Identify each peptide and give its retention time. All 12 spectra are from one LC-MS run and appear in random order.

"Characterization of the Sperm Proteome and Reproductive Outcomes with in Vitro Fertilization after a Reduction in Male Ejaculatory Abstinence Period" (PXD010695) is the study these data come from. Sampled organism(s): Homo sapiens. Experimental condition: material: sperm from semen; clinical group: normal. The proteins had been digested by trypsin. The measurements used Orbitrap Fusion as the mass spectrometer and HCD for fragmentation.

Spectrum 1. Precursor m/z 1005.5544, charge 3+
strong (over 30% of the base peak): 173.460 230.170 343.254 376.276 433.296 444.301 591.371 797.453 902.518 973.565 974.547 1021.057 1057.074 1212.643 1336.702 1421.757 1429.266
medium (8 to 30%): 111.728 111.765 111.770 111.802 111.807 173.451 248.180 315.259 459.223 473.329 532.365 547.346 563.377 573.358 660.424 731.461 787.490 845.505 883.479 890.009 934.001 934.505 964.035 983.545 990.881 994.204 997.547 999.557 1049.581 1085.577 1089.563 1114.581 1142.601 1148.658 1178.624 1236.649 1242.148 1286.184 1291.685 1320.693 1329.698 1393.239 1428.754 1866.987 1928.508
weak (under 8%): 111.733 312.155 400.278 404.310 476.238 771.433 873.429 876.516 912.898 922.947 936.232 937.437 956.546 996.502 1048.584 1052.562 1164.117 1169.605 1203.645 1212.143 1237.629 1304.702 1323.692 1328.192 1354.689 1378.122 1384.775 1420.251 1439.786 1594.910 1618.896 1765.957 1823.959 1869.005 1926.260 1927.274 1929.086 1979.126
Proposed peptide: [TMT6plex]-ITFPVDFVTGDK[TMT6plex]FDENAQVGK[TMT6plex]
Match confidence: secure
What each peak is: intact tag 230.170, internal-PVD 312.155, a_1+ 315.259, b_1+ 343.254, y_1+ 376.276, y_2+ 433.296, b_2+ 444.301, internal-FPVD 459.223, y_3+ 532.365, a_3+ 563.377, b_3-H2O+ 573.358, b_3+ 591.371, y_4+ 660.424, y_5+ 731.461, b_5+ 787.490, y_10++ 797.453, y_6+ 845.505, y_12++ 883.479, b_12++ 890.009, b_6+ 902.518, y_13++ 934.001, y_13++ iso1 934.505, y_7-H2O+ 956.546, y_7+ 974.547, y_14++ 983.545, p-H2O+++ 999.557, b_14++ 1021.057, b_7+ 1049.581, y_15++ 1057.074, b_15++ 1085.577, y_8+ 1089.563, y_16++ 1114.581, b_16++ 1142.601, b_8+ 1148.658, y_17++ 1164.117, b_17-NH3++ 1169.605, y_18-H2O++ 1203.645, y_18++ 1212.643, y_9+ 1236.649, b_18++ 1242.148, y_19++ 1286.184, b_19++ 1291.685, y_20-NH3++ 1328.192, y_20++ 1336.702, b_11+ 1421.757, y_12+ 1765.957, y_13+ 1866.987
tR = 39.3 min

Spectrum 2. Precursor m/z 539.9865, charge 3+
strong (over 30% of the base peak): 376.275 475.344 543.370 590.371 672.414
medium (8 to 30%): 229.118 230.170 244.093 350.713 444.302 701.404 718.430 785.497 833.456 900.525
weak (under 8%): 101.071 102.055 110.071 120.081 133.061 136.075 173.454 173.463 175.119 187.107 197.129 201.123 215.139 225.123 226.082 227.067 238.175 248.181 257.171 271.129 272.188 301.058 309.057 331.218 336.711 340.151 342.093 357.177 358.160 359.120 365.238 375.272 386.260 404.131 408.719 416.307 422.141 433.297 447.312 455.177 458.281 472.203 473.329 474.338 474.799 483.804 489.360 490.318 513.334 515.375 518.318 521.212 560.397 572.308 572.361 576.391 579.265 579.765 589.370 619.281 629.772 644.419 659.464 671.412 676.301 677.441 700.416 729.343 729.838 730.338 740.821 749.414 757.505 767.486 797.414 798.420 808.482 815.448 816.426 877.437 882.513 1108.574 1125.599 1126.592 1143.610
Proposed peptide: [TMT6plex]-TLVELDQDVK[TMT6plex]
Match confidence: secure
What each peak is: immonium Q 101.071, immonium E 102.055, internal-VE-CO 201.123, internal-VE 229.118, intact tag 230.170, y_2++ 238.175, internal-DQ 244.093, b_1+ 331.218, internal-ELD-H2O 340.151, y_4-H2O++ 350.713, internal-LDQ 357.177, internal-ELD 358.160, internal-DQD 359.120, y_1+ 376.275, y_5-NH3++ 408.719, a_2+ 416.307, b_2+ 444.302, internal-LDQD 472.203, y_2+ 475.344, a_3+ 515.375, b_3+ 543.370, y_3-H2O+ 572.361, y_3+ 590.371, a_4+ 644.419, b_4+ 672.414, y_4-H2O+ 700.416, y_4-NH3+ 701.404, y_4+ 718.430, a_5+ 757.505, b_5-H2O+ 767.486, b_5+ 785.497, y_5-H2O+ 815.448, y_5-NH3+ 816.426, y_5+ 833.456, b_6-H2O+ 882.513, b_6+ 900.525, b_8-H2O+ 1125.599, b_8-NH3+ 1126.592, b_8+ 1143.610
tR = 25.8 min

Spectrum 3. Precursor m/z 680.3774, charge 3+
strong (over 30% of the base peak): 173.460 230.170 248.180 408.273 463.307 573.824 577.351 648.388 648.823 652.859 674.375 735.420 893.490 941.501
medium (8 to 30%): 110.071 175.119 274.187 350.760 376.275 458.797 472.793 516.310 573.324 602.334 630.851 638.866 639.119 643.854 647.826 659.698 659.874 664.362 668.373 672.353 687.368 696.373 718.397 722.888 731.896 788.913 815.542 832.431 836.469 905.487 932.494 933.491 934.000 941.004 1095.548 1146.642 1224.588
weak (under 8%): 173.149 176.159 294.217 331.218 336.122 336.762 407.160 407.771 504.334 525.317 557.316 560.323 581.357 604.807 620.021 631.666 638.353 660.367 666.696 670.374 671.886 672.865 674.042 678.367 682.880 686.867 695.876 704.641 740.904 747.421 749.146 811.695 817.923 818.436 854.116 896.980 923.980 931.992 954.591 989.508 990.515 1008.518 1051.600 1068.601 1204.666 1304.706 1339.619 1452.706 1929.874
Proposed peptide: [TMT6plex]-K[TMT6plex]IDESDGTSANSK[TMT6plex]
Match confidence: secure
What each peak is: intact tag 230.170, b_1++ 294.217, b_2++ 350.760, y_1+ 376.275, b_3++ 408.273, y_2+ 463.307, b_4++ 472.793, b_5++ 516.310, y_3-NH3+ 560.323, b_6++ 573.824, y_3+ 577.351, b_7++ 602.334, b_8-H2O++ 643.854, y_4+ 648.388, b_8++ 652.859, p-H2O+++ 674.375, b_9-H2O++ 687.368, b_9++ 696.373, y_5-NH3+ 718.397, b_10-H2O++ 722.888, b_10++ 731.896, y_5+ 735.420, b_11++ 788.913, b_3+ 815.542, b_12++ 832.431, y_6+ 836.469, y_7+ 893.490, y_8-H2O+ 990.515, y_8+ 1008.518, y_9+ 1095.548, b_6+ 1146.642, y_10+ 1224.588, b_8+ 1304.706, y_11+ 1339.619, y_12+ 1452.706
tR = 14.3 min

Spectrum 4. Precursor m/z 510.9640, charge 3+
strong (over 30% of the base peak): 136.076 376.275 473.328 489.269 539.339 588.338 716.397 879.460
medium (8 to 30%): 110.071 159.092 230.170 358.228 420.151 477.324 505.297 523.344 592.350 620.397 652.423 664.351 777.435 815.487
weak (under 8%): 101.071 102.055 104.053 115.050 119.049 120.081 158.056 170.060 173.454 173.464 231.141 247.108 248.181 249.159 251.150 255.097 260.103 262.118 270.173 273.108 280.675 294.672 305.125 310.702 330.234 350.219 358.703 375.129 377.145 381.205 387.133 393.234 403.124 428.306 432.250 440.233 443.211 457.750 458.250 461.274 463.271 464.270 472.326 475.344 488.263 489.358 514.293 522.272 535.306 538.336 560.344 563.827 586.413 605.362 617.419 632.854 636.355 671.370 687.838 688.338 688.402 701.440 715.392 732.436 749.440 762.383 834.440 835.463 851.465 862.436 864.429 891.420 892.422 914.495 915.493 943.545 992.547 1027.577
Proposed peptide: [TMT6plex]-QMVQYIYK[TMT6plex]
Match confidence: secure
What each peak is: immonium Q 101.071, immonium M 104.053, immonium Y 136.076, intact tag 230.170, y_2++ 270.173, a_1+ 330.234, b_1+ 358.228, y_1+ 376.275, a_2+ 461.274, b_2+ 489.269, y_2+ 539.339, a_3+ 560.344, b_3+ 588.338, y_3+ 652.423, a_4+ 688.402, b_4+ 716.397, y_4+ 815.487, a_5+ 851.465, b_5-NH3+ 862.436, b_5+ 879.460, y_5+ 943.545, b_6+ 992.547
tR = 25.3 min

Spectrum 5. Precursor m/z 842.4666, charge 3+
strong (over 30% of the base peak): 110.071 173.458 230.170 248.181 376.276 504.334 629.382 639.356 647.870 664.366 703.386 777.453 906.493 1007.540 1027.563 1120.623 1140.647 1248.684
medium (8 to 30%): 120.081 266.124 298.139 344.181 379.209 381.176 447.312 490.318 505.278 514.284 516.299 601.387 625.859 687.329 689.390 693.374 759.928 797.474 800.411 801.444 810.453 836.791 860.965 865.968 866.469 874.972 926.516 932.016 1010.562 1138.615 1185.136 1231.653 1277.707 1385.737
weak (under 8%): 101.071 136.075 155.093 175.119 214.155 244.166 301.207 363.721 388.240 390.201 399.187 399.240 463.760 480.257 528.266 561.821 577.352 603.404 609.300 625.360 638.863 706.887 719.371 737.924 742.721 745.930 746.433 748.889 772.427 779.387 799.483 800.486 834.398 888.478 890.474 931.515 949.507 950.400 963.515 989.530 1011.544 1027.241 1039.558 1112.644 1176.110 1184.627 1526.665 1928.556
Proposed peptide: [TMT6plex]-ASQLPAETLHQITELC[Carbamidomethyl]GAK[TMT6plex]
Match confidence: secure
What each peak is: immonium Q 101.071, immonium H 110.071, intact tag 230.170, internal-HQ 266.124, internal-PAE 298.139, b_1+ 301.207, internal-ETL 344.181, y_1+ 376.276, internal-LHQ 379.209, b_2+ 388.240, internal-PAET 399.187, y_2+ 447.312, internal-TLHQ 480.257, y_3+ 504.334, b_3+ 516.299, a_4+ 601.387, b_4+ 629.382, b_10++ 639.356, y_4+ 664.366, y_10++ 693.374, b_11++ 703.386, b_12++ 759.928, y_5+ 777.453, b_6+ 797.474, b_13-H2O++ 801.444, b_13++ 810.453, p-NH3+++ 836.791, b_14-H2O++ 865.968, b_14-H2O++ iso1 866.469, b_14++ 874.972, y_6-H2O+ 888.478, y_6+ 906.493, b_7+ 926.516, b_15++ 931.515, b_15++ iso1 932.016, y_7-H2O+ 989.530, y_7+ 1007.540, b_8+ 1027.563, y_8+ 1120.623, b_9+ 1140.647, y_9-NH3+ 1231.653, y_9+ 1248.684, b_10+ 1277.707, y_10+ 1385.737
tR = 29.8 min

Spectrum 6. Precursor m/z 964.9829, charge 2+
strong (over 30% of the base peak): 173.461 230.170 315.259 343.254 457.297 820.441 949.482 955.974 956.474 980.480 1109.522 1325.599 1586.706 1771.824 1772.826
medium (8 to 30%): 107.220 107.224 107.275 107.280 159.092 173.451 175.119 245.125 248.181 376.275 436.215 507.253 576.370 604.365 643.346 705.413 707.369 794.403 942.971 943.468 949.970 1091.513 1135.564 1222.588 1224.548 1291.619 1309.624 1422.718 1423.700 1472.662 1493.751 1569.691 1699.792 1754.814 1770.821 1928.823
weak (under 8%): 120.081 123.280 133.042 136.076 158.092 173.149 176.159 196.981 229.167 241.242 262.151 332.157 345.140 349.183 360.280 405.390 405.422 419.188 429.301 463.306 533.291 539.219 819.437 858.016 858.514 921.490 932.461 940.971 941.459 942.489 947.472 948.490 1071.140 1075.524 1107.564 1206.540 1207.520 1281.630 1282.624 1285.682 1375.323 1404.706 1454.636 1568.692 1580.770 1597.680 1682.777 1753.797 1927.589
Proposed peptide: [TMT6plex]-LNFTDEWSSIASSSR
Match confidence: secure
What each peak is: immonium F 120.081, y_1-NH3+ 158.092, immonium W 159.092, y_1+ 175.119, intact tag 230.170, y_2-NH3+ 245.125, y_2+ 262.151, a_1+ 315.259, y_3-NH3+ 332.157, b_1+ 343.254, y_3+ 349.183, y_4-NH3+ 419.188, a_2+ 429.301, y_4+ 436.215, b_2+ 457.297, y_5+ 507.253, a_3+ 576.370, b_3+ 604.365, b_4+ 705.413, y_7+ 707.369, y_8+ 794.403, b_5+ 820.441, a_6+ 921.490, b_6-NH3+ 932.461, b_6+ 949.482, p-H2O++ 955.974, p-NH3++ 956.474, y_9+ 980.480, y_10-H2O+ 1091.513, a_7+ 1107.564, y_10+ 1109.522, b_7+ 1135.564, y_11-H2O+ 1206.540, y_11-NH3+ 1207.520, b_8+ 1222.588, y_11+ 1224.548, a_9+ 1281.630, a_9+ iso1 1282.624, b_9-H2O+ 1291.619, b_9+ 1309.624, y_12+ 1325.599, b_10-H2O+ 1404.706, b_10+ 1422.718, y_13+ 1472.662, b_11+ 1493.751, y_14-H2O+ 1568.692, y_14-NH3+ 1569.691, b_12+ 1580.770, y_14+ 1586.706
tR = 32.0 min

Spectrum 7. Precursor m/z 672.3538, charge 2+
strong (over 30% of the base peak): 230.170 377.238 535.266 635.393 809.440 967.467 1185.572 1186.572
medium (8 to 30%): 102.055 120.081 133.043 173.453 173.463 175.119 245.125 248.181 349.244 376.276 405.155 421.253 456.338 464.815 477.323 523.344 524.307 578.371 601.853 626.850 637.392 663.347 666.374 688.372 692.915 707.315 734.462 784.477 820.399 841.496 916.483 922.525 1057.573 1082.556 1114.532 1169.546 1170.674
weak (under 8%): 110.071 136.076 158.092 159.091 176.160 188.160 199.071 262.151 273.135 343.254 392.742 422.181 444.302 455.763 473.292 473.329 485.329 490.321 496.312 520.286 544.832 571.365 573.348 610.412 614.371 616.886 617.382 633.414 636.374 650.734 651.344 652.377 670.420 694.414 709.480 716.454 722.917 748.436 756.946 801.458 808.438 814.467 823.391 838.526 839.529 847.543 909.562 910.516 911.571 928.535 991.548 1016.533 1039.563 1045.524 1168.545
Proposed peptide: [TMT6plex]-FFLGDLC[Carbamidomethyl]SR
Match confidence: secure
What each peak is: immonium F 120.081, immonium C(cam) 133.043, y_1-NH3+ 158.092, y_1+ 175.119, intact tag 230.170, y_2-NH3+ 245.125, y_2+ 262.151, a_1+ 349.244, b_1+ 377.238, y_3-NH3+ 405.155, y_3+ 422.181, a_2+ 496.312, b_2+ 524.307, y_4+ 535.266, b_3+ 637.392, p-H2O++ 663.347, b_4+ 694.414, y_6+ 707.315, b_5+ 809.440, y_7+ 820.399, b_6+ 922.525, y_8+ 967.467, b_7+ 1082.556
tR = 31.9 min

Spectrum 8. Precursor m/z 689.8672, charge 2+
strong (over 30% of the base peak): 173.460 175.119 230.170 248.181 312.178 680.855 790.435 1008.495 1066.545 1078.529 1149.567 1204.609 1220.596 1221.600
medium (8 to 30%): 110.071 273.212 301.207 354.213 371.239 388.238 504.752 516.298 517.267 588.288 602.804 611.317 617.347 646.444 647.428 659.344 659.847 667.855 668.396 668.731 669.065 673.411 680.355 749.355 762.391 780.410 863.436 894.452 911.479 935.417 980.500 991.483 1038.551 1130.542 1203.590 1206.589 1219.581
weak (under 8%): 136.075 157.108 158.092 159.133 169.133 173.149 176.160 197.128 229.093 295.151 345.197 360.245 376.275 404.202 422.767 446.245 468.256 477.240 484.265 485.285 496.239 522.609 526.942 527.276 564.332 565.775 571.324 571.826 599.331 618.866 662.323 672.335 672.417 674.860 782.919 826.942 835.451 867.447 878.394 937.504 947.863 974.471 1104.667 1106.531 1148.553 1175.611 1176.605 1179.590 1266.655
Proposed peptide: [TMT6plex]-ASQTYNNPVR
Match confidence: secure
What each peak is: immonium Y 136.075, y_1-H2O+ 157.108, y_1-NH3+ 158.092, y_1+ 175.119, intact tag 230.170, a_1+ 273.212, b_1+ 301.207, y_3-NH3+ 354.213, a_2+ 360.245, y_3+ 371.239, b_2+ 388.238, y_4-NH3+ 468.256, y_4+ 485.285, b_3+ 516.298, y_5+ 599.331, b_4+ 617.347, p-H2O++ 680.855, y_6+ 762.391, b_5+ 780.410, y_7+ 863.436, b_6+ 894.452, y_8-NH3+ 974.471, a_7+ 980.500, b_7+ 1008.495, y_9+ 1078.529, b_9+ 1204.609
tR = 13.0 min

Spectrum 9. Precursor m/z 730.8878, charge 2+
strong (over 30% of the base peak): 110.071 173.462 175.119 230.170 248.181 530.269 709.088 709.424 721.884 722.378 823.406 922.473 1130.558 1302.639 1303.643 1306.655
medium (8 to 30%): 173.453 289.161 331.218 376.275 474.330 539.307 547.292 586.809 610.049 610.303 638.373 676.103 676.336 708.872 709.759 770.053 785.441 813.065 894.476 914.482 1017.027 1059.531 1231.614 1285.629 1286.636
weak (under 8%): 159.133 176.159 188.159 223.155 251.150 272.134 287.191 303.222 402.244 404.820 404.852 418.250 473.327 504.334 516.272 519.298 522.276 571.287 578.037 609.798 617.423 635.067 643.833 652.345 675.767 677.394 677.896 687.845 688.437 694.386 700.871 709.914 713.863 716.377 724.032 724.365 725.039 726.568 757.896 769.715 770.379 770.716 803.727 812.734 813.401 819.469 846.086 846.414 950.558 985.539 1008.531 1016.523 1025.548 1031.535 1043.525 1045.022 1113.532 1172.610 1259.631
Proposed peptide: [TMT6plex]-TSEEFVHINR
Match confidence: secure
What each peak is: immonium H 110.071, y_1+ 175.119, intact tag 230.170, y_2-NH3+ 272.134, y_2+ 289.161, a_1+ 303.222, b_1+ 331.218, y_3+ 402.244, b_2+ 418.250, a_3+ 519.298, b_7++ 530.269, y_4+ 539.307, b_3+ 547.292, b_8++ 586.809, y_5+ 638.373, b_9++ 643.833, b_4+ 676.336, p-H2O++ 721.884, p-NH3++ 722.378, y_6+ 785.441, b_5+ 823.406, a_6+ 894.476, y_7+ 914.482, b_6+ 922.473, a_7+ 1031.535, y_8+ 1043.525, b_7+ 1059.531, y_9-NH3+ 1113.532, y_9+ 1130.558, b_8+ 1172.610
tR = 17.6 min

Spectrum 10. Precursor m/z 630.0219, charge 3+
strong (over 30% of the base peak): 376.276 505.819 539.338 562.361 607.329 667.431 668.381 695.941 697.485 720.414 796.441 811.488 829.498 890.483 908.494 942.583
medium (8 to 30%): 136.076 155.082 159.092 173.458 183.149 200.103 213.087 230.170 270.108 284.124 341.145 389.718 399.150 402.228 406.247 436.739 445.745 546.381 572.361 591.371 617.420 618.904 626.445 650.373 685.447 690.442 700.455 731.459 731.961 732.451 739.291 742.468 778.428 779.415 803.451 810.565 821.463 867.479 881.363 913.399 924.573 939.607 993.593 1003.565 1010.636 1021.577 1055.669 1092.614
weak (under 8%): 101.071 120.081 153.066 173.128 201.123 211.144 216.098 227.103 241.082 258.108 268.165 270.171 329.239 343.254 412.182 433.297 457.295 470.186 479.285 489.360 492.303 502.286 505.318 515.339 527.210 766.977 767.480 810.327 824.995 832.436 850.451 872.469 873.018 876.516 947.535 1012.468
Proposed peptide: [TMT6plex]-VYDLTSLAQEYK[TMT6plex]
Match confidence: secure
What each peak is: immonium Q 101.071, immonium Y 136.076, internal-SL-CO 173.128, internal-AQ 200.103, internal-SL 201.123, intact tag 230.170, internal-QE 258.108, y_2++ 270.171, b_1+ 329.239, y_1+ 376.276, y_4-H2O++ 389.718, b_2+ 492.303, y_2+ 539.338, b_3+ 607.329, y_3-H2O+ 650.373, y_3+ 668.381, b_4+ 720.414, y_4-H2O+ 778.428, y_4-NH3+ 779.415, y_4+ 796.441, b_5-H2O+ 803.451, b_5+ 821.463, y_5-NH3+ 850.451, y_5+ 867.479, b_6-H2O+ 890.483, b_6+ 908.494, b_7-H2O+ 1003.565, b_7+ 1021.577, b_8+ 1092.614
Another precursor seems to contribute: [TMT6plex]-ILGLAIESQDAGIK[TMT6plex] (3+, m/z 629.38): y_2+ 489.360, y_3+ 546.381, y_4+ 617.420, b_4+ 626.445, b_5+ 697.485, b_6+ 810.565, b_7+ 939.607, y_7+ 947.535
tR = 32.1 min

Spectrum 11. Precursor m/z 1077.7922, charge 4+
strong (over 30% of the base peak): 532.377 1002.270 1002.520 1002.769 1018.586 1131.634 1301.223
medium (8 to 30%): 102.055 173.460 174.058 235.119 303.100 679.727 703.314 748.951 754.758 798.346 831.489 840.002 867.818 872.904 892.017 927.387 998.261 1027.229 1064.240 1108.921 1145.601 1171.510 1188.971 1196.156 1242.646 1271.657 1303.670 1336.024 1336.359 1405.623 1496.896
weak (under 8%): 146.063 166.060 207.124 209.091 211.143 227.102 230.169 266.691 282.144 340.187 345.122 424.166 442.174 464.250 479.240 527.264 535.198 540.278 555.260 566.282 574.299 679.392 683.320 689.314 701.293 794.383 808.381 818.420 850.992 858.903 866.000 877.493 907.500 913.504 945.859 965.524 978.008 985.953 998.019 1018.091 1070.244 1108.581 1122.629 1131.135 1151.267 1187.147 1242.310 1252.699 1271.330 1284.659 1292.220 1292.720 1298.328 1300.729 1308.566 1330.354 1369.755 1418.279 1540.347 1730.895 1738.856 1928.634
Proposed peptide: [Acetyl]-MEPPSC[Carbamidomethyl]IQDEPFPHPLEPEPGVSAQPGPGK[TMT6plex]PSDK[TMT6plex]R
Match confidence: secure
What each peak is: immonium E 102.055, a_1+ 146.063, b_1+ 174.058, internal-PH-CO 207.124, internal-EP-H2O 209.091, internal-PL 211.143, internal-EP 227.102, intact tag 230.169, internal-PH 235.119, y_2++ 266.691, internal-PPS 282.144, b_2+ 303.100, internal-PLE 340.187, internal-PSC[Carbamidomethyl] 345.122, internal-PPSC[Carbamidomethyl] 442.174, internal-PFPH 479.240, y_2+ 532.377, internal-PGVSAQ 540.278, internal-PPSC[Carbamidomethyl]I 555.260, internal-PLEPE 566.282, internal-PHPLE 574.299, y_16+++ 679.392, y_16+++ iso1 679.727, internal-PPSC[Carbamidomethyl]IQ 683.320, internal-PSC[Carbamidomethyl]IQD 701.293, y_10++ 748.951, y_18+++ 754.758, y_5+ 831.489, y_21+++ 867.818, y_13++ 892.017, y_22+++ 913.504, y_23+++ 945.859, y_32++++ 978.008, y_33++++ 1002.270, y_33++++ iso1 1002.520, y_33++++ iso2 1002.769, y_16++ 1018.586, y_25+++ 1027.229, y_26+++ 1070.244, y_27+++ 1108.581, y_27+++ iso1 1108.921, y_18-H2O++ 1122.629, y_18++ 1131.634, y_28+++ 1151.267, y_19-H2O++ 1187.147, y_29+++ 1188.971, y_19++ 1196.156, y_30+++ 1242.310, y_30+++ iso1 1242.646, y_20++ 1252.699, y_31+++ 1271.330, y_31+++ iso1 1271.657, y_21-H2O++ 1292.220, y_21-NH3++ 1292.720, y_21++ 1301.223, y_32+++ 1303.670, y_33+++ 1336.024, y_33+++ iso1 1336.359, y_22++ 1369.755, y_23++ 1418.279, y_10+ 1496.896, y_25++ 1540.347
tR = 25.4 min

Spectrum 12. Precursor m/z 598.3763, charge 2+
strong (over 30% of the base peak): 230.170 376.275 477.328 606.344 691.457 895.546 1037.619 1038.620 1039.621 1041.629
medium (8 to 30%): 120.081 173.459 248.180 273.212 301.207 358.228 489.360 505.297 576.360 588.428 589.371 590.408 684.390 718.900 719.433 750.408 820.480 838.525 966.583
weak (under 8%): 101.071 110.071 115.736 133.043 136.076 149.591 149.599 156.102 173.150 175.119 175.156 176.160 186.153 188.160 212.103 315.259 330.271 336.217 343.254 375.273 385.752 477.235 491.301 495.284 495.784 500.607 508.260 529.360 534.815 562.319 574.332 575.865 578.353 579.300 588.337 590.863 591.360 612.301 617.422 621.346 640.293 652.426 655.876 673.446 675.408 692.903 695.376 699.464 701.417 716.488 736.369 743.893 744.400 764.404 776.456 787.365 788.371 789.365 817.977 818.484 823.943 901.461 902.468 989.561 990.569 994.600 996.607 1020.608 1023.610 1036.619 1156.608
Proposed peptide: [TMT6plex]-AGFTITK[TMT6plex]
Match confidence: secure
What each peak is: immonium F 120.081, intact tag 230.170, a_1+ 273.212, b_1+ 301.207, b_2+ 358.228, y_1+ 376.275, y_2+ 477.328, b_3+ 505.297, a_4+ 578.353, b_4-H2O+ 588.337, p-H2O++ 589.371, y_3+ 590.408, b_4+ 606.344, y_4-H2O+ 673.446, y_4+ 691.457, b_5-H2O+ 701.417, b_5+ 719.433, b_6+ 820.480, y_5+ 838.525, y_6+ 895.546
tR = 22.8 min